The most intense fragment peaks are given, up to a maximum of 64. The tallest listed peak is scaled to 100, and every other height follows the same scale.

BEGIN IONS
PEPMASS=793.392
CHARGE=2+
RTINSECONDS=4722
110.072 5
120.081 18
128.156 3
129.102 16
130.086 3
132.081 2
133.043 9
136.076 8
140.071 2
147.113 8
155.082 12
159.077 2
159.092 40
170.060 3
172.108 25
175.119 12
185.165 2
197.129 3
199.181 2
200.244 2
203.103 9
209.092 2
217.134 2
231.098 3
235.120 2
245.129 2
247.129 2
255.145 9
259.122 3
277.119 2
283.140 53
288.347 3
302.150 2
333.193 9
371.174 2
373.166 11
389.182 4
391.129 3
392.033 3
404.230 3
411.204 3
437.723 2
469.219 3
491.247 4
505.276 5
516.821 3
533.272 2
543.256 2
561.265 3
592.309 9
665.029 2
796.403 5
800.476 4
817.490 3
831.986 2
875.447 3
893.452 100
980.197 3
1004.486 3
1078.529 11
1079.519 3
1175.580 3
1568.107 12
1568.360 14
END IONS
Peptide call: (-17.03)-QLWPGQPGFSTAWK (very high)
Calculated mass: 1584.7725 Da; Share of listed intensity explained: 63%; Cleavages seen: 9 of 13; From protein: NADH dehydrogenase [ubiquinone] 1 beta subcomplex subunit 6 (G4VSL8); Residues: 162-175
Labelled peaks: 147.113 y1, 333.193 y2, 404.230 y3, 505.276 y4, 592.309 y5, 796.403 y7, 893.452 y8, 1078.529 y10, 1175.580 y11, 411.204 b3, 129.102 y1-H2O, 130.086 y1-NH3, 875.447 y8-H2O, 1004.486 y9-NH3, 197.129 a2, 155.082 int PG, 283.140 int PGQ, 302.150 int PGF, 389.182 int PGFS, 469.219 int WPGQ, 561.265 int PGFSTA, 120.081 immonium F, 159.092 immonium W

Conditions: The sample was taken from Schistosoma mansoni. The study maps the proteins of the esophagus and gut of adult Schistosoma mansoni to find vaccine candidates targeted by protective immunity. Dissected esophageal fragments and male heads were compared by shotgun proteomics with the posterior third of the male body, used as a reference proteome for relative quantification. Sample conditions: material: esophageal fragment; time: adult, 45 days after mouse infection. Digestion protease: trypsin.